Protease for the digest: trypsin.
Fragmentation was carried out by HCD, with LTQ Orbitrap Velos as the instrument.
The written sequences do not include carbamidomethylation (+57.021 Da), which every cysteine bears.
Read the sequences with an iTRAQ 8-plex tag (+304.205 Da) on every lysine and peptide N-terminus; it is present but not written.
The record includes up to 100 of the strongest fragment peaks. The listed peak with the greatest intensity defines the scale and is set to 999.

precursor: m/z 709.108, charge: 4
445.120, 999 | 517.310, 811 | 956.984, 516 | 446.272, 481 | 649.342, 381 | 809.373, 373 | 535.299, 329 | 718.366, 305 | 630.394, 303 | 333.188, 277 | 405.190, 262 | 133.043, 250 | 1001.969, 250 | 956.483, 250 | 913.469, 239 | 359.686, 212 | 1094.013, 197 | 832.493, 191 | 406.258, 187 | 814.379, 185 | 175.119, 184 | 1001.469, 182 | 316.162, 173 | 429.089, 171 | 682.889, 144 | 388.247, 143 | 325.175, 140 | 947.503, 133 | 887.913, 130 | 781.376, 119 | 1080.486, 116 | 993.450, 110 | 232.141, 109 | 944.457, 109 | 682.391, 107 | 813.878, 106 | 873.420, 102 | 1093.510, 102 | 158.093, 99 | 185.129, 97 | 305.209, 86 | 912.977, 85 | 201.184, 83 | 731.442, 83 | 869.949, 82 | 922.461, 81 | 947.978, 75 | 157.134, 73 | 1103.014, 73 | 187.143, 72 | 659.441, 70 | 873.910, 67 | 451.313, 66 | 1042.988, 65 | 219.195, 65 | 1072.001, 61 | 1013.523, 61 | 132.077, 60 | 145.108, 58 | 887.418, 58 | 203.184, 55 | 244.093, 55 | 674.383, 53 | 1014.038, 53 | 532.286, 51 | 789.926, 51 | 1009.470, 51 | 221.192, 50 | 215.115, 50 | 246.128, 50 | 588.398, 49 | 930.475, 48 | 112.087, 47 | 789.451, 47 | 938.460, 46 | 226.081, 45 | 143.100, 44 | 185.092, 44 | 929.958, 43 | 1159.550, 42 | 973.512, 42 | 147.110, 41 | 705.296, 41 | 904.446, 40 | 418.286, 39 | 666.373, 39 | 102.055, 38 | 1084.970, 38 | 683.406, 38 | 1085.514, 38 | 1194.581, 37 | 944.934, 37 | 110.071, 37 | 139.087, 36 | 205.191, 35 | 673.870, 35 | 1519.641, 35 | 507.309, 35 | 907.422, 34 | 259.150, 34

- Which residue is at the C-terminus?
  R (arginine).

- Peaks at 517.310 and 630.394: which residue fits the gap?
  Observed difference: 113.084. Matching residue: leucine or isoleucine (L/I). Residue mass: 113.084.

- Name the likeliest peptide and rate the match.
  TENCLSSCVDRFIDTTLAITGR (99%)

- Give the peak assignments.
  517.310: y5 | 956.984: y17²⁺ iso1 | 446.272: y4 | 649.342: b3 | 809.373: b4 | 535.299: b2 | 630.394: y6 | 333.188: y3 | 133.043: Imm-C(cam) | 1001.969: b14²⁺ iso1 | 956.483: y17²⁺ | 1094.013: b16-NH3²⁺ | 832.493: y8 | 406.258: b1 | 814.379: b11²⁺ iso1 | 175.119: y1 | 1001.469: b14²⁺ | 316.162: y3-NH3 | 682.889: y12²⁺ iso1 | 947.503: y9 | 781.376: a4 | 232.141: y2 | 682.391: y12²⁺ | 813.878: b11²⁺ | 1093.510: b16-H2O²⁺ | 158.093: y1-NH3 | 185.129: int. LA | 305.209: cleaved tag | 912.977: y16²⁺ | 731.442: y7 | 922.461: b5 | 947.978: y17-NH3²⁺ | 157.134: int. LA-CO | 1042.988: b15-H2O²⁺ | 887.418: b12²⁺ | 244.093: int. EN | 674.383: y12-NH3²⁺ iso1 | 532.286: int. DRFI | 215.115: y2-NH3 | 930.475: y9-NH3 | 112.087: Imm-R-NH3 | 789.451: y14²⁺ | 226.081: int. EN-H2O | 904.446: b5-H2O | 102.055: Imm-E | 1194.581: b18²⁺ | 673.870: y12-NH3²⁺ | 507.309: a2

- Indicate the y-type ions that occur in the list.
  y1, y2, y3, y4, y5, y6, y7, y8, y9, y12, y14, y16 and y17.

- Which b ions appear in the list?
  b1, b2, b3, b4, b5, b11, b12, b14 and b18.

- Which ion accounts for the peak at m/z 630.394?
  The peak at m/z 630.394 belongs to y6, i.e. the last 6 residues (LAITGR), charge 1+.

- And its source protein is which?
  Mitochondrial import inner membrane translocase subunit Tim8 B (Timm8b, P62078, Rattus norvegicus), residues 52 to 73.